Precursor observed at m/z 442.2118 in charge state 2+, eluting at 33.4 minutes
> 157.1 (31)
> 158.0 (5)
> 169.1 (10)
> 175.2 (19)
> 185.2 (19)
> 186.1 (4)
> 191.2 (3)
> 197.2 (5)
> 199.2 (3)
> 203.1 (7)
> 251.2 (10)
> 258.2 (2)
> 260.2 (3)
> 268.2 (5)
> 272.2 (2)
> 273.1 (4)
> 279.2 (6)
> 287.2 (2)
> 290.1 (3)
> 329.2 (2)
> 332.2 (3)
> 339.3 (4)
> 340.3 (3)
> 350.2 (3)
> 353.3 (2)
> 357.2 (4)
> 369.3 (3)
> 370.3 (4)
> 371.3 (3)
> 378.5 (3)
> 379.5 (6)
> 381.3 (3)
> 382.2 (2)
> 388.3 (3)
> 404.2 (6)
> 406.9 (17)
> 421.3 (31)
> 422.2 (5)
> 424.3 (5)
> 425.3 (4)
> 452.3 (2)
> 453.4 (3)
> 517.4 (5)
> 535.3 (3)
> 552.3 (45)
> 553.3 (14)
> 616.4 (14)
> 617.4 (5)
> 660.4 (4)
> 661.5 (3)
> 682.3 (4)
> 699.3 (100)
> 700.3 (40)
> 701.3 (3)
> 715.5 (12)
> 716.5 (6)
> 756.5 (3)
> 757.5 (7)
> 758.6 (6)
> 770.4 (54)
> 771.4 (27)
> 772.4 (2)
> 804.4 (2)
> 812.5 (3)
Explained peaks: 175.2 (y(1) +R), 290.1 (y(2) +D), 421.3 (y(3) +M), 552.3 (y(4) +M), 699.3 (y(5) +F), 770.4 (y(6) +A), 185.2 (b(2) +LA), 332.2 (b(3) +F), 272.2 (y(2)-H2O), 273.1 (y(2)-NH3), 404.2 (y(3)-NH3), 535.3 (y(4)-NH3), 682.3 (y(5)-NH3), 157.1 (a(2)), 422.2 (y(3) isotope), 553.3 (y(4) isotope), 700.3 (y(5) isotope), 771.4 (y(6) isotope)
Likeliest peptide: LAFMMDR [secure]
Modified residues: none
Theoretical neutral mass: 882.4092 Da
Precursor error: -0.2 ppm
Backbone bonds with an ion: 6 of 6
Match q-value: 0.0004

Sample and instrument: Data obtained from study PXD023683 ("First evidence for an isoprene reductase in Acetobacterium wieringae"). Digestion enzyme: trypsin. Fragment spectra were generated by HCD and measured on Orbitrap Fusion Lumos. Fragment m/z values are accurate only to about 0.5.